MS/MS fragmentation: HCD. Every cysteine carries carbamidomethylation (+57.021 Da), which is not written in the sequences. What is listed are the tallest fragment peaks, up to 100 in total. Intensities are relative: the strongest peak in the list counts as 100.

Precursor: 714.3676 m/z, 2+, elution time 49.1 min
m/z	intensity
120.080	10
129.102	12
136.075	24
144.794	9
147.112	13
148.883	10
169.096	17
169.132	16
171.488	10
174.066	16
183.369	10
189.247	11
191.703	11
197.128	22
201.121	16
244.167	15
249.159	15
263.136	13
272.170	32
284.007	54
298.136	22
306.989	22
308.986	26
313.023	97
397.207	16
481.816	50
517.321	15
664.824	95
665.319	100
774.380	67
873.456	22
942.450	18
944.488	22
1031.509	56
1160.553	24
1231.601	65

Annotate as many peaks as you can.
272.170 y2 +PR | 774.380 y6 | 873.456 y7 +V | 944.488 y8 +A | 1031.509 y9 +S | 1160.553 y10 +E | 1231.601 y11 +A | 664.824 y12^2 +P | 197.128 b2 +VP | 397.207 b4 +AE | 169.132 a2 | 169.096 int(PA) | 298.136 int(PAE) | 665.319 y12^2 isotope

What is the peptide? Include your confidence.
VPAESAVEELMPR (strong, 90%)

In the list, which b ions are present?
b2 and b4.